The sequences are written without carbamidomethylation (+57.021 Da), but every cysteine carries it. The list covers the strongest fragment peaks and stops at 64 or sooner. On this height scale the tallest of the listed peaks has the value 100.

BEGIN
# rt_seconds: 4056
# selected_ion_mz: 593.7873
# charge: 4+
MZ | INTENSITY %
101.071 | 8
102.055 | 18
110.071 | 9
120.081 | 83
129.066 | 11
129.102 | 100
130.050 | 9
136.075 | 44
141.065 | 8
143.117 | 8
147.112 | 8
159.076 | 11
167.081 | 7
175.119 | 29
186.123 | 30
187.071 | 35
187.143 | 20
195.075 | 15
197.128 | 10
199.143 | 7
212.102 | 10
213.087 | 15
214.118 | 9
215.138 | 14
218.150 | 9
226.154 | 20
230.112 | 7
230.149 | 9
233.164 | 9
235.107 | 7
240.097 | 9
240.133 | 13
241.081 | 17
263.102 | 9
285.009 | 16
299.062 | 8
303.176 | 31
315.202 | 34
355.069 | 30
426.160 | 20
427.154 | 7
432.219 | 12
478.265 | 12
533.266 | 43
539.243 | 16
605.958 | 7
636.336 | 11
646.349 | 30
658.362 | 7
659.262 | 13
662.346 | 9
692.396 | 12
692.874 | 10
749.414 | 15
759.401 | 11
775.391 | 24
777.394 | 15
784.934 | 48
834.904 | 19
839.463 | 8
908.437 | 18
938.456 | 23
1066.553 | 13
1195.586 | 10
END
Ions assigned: y1 +R (175.119); y2 +Q (303.176); y3 +E (432.219); y4 +T (533.266); y5 +I (646.349); y6 +E (775.391); y7 +Y (938.456); y8 +K (1066.553); y9 +E (1195.586); y10 2+ +K (662.346); y12 2+ +TE (777.394); y13 2+ +D (834.904); y14 2+ +F (908.437); y14 3+ (605.958); b2-H2O (240.097); b2-NH3 (241.081); b4-H2O (426.160); b5-H2O (539.243); a1 (101.071); a2 (230.112); int EG-CO (159.076); int EG (187.071); int IT-CO (187.143); int IT-H2O (197.128); int IT (215.138); int FD-CO (235.107); int FD (263.102); imm. E (102.055); imm. F (120.081); imm. Y (136.075)
Candidate sequences:
1. QEGEIFDTEKEKYEITEQR: 0.99
Molecular formula: C102H158N26O39
Precursor mass error: +0.9 ppm
Matched intensity: 53%
Bonds covered: 13 of 18
Taxon: Homo sapiens
Residues the ladder does not order: Q1-I5, T8-E9

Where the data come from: The material is from Homo sapiens. The sample: strain: HUVEC (primary human umbilical vein endothelial cells); material: endothelial cells; treatment: interleukin 1-beta; extract: nuclear protein fraction; method: label-free DDA, Q Exactive. Method used for fragmentation: HCD.